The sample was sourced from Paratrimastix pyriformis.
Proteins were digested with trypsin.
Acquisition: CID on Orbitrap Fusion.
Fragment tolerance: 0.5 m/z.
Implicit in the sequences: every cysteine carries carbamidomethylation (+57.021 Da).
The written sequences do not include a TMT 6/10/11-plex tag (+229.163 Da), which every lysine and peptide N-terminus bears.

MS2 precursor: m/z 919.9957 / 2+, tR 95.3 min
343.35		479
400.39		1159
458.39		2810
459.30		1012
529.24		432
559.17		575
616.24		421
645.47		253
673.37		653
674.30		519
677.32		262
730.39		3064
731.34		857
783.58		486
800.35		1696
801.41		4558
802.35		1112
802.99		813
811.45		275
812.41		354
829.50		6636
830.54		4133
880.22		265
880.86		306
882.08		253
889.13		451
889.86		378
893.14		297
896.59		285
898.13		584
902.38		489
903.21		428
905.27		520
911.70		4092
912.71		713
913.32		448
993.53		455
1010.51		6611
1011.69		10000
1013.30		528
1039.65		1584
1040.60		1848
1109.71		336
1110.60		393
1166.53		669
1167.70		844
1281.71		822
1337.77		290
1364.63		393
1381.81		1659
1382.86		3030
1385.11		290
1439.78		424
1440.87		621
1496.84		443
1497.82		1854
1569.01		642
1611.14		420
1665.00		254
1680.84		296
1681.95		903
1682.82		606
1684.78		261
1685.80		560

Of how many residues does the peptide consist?
A total of 15 residues.

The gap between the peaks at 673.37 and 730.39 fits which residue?
Taking the difference yields 57.02, in agreement with glycine (G), residue mass 57.02.

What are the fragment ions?
y3 +QPR (400.39); y4 +E (529.24); y5 +S (616.24); y7 +PS (800.35); y9 +PL (1010.51); y10 +V (1109.71); y11 +G (1166.53); y13 +TN (1381.81); y14 +D (1496.84); b1 +L (343.35); b2 +D (458.39); b4 +TN (673.37); b5 +G (730.39); b6 +V (829.50); b8 +PL (1039.65); b12 (1439.78); b14 +QP (1665.00); y9-NH3 (993.53); y13-NH3 (1364.63); b6-H2O (811.45); b6-NH3 (812.41); a4 (645.47); a6 (801.41); b2 M+1 (459.30); b5 M+1 (731.34); b6 M+1 (830.54)

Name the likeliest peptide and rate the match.
  LDTNGVPLPSSEQPR 99%